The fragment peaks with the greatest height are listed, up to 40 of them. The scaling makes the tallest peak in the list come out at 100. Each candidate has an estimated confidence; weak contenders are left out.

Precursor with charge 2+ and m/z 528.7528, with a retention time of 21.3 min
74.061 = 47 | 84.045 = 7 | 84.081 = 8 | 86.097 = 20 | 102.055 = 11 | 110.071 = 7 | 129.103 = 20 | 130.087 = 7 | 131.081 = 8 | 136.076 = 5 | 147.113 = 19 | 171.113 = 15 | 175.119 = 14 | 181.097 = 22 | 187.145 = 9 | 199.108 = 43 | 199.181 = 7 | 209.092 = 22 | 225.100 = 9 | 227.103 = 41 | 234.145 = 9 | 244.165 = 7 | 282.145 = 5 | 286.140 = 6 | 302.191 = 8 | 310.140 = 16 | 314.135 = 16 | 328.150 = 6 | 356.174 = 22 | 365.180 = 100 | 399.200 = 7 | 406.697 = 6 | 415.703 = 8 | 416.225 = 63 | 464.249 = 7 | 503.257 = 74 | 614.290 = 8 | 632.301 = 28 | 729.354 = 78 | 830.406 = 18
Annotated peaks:
| m/z | ion |
|---|---|
| 365.180 | y7²⁺ |
| 729.354 | y7 |
| 503.257 | y5 |
| 416.225 | y4 |
| 74.061 | immonium T |
| 199.108 | a2 |
| 227.103 | b2 |
| 632.301 | y6 |
| 209.092 | b2-H2O |
| 356.174 | y7-H2O²⁺ |
| 830.406 | y8 |
| 314.135 | PES internal |
| 310.140 | b3-H2O |
| 175.119 | y1 |
| 102.055 | a1 |
| 415.703 | y8²⁺ |
| 614.290 | y6-H2O |
| 399.200 | y4-NH3 |
| 84.045 | immonium E-H2O |
| 406.697 | y8-H2O²⁺ |
| 328.150 | b3 |
Candidate: EPTPESPGSR (confident)
Elemental formula: C43H69N13O18; Backbone bonds with an ion: 6 of 9; Protein: Rootletin-like coiled-coil domain-containing protein (lfi-1, A0A5E4LWV7); Protein positions: 134-143; Observed mass: 1055.491 Da; Order not shown by the fragments: E1-P2, P7-S9

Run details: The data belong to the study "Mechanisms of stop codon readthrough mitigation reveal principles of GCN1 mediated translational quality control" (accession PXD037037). The study's record names Caenorhabditis elegans and Homo sapiens. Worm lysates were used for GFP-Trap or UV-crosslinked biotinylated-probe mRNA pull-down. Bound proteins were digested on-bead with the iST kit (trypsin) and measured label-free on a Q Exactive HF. The enzyme used for digestion was trypsin. Mass spectrometer: Q Exactive HF. Fragmentation method: HCD.